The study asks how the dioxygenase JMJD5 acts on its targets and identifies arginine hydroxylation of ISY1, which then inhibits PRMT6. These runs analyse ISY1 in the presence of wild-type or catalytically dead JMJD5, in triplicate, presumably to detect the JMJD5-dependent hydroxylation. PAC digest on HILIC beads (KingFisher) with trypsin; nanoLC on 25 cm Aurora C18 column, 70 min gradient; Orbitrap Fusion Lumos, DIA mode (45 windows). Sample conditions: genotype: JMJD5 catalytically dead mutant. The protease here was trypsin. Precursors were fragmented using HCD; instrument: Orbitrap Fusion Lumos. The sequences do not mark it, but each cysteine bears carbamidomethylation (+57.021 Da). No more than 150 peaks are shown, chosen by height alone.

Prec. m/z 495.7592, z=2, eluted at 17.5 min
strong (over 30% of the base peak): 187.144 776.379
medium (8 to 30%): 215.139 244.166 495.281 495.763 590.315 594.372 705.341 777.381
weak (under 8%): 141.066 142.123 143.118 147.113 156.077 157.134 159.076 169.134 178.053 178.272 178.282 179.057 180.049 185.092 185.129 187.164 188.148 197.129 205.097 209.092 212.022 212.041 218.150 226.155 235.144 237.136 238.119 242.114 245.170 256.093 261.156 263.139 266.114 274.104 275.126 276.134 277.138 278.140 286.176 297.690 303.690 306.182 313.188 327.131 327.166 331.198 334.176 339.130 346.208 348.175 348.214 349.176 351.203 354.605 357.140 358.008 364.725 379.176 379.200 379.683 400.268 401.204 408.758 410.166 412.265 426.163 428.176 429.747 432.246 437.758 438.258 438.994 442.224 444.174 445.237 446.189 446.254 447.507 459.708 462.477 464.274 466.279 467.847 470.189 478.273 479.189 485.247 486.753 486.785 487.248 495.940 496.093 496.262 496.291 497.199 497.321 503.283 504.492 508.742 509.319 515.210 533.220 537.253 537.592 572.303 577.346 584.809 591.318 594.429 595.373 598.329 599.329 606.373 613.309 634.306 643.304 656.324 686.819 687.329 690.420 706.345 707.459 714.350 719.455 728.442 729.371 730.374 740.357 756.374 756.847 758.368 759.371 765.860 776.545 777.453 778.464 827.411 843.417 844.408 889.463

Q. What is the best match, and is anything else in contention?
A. TIADSATSPK
Chance of being right: 99%
Also possible: nothing close

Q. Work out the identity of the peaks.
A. 141.07 [internal-SA-H2O], 147.11 [y1], 157.13 [internal-IA-CO], 159.08 [internal-SA], 185.09 [internal-SP], 185.13 [internal-IA], 187.14 [a2], 188.15 [a2 isotope], 197.13 [b2-H2O], 215.14 [b2], 226.16 [y2-H2O], 244.17 [y2], 245.17 [y2 isotope], 256.09 [internal-ADS-H2O], 274.10 [internal-ADS], 286.18 [b3], 313.19 [y3-H2O], 331.20 [y3], 401.20 [b4], 432.25 [y4], 445.24 [y9²⁺], 486.75 [parent-H2O²⁺], 487.25 [parent-NH3²⁺], 495.76 [parent²⁺], 496.26 [parent²⁺ isotope], 503.28 [y5], 572.30 [y6-H2O], 590.32 [y6], 591.32 [y6 isotope], 687.33 [y7-H2O], 705.34 [y7], 706.35 [y7 isotope], 758.37 [y8-H2O], 759.37 [y8-H2O isotope], 776.38 [y8], 777.38 [y8 isotope], 844.41 [b9], 889.46 [y9]

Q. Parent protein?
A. Pleckstrin homology domain-containing family G member 1 (PLEKHG1, Q9ULL1, Homo sapiens), residues 101 to 110.

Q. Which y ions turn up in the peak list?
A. y1, y2, y3, y4, y5, y6, y7, y8 and y9.